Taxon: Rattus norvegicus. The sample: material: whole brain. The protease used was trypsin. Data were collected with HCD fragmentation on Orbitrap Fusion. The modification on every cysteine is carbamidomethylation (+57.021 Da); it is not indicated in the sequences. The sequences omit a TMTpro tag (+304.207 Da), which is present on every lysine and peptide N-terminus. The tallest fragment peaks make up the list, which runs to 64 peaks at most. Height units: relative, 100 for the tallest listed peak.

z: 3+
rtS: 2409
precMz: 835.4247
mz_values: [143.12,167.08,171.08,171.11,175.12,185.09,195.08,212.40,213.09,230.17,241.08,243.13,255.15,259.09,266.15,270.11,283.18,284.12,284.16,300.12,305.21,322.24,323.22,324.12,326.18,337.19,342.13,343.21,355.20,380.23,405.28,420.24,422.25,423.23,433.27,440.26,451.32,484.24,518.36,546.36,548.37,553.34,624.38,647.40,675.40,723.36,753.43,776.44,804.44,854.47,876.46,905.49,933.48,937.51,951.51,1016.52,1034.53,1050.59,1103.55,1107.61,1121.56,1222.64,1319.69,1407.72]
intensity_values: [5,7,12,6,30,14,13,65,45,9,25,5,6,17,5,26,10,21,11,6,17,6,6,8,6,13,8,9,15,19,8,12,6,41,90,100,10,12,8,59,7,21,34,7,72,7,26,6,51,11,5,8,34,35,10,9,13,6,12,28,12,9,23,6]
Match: QLEEETSPDGIM(+15.99)TEALPPAR (prob. 0.99)
PTMs: oxidation on M12; Backbone bonds with an ion: 14 of 19; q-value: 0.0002; Measured neutral mass: 2503.252 Da
Peak assignments:
143.12	GI-CO internal
167.08	SP-H2O internal
171.11	GI internal
175.12	y1
185.09	SP internal
213.09	PD internal
241.08	EE-H2O internal
243.13	LE internal
259.09	EE internal
266.15	PPA internal
270.11	PDG internal
300.12	SPD internal
305.21	whole tag
326.18	y3-NH3
343.21	y3
405.28	a1
422.25	y4-H2O
423.23	y4-NH3
433.27	b1
440.26	y4
518.36	a2
546.36	b2
553.34	y5
624.38	y6
647.40	a3
675.40	b3
753.43	y7
776.44	a4
804.44	b4
854.47	y8
905.49	a5
933.48	b5
937.51	y9-CH4SO
1016.52	b6-H2O
1034.53	b6
1050.59	y10-CH4SO
1103.55	b7-H2O
1107.61	y11-CH4SO
1121.56	b7
1222.64	y12-CH4SO
1319.69	y13-CH4SO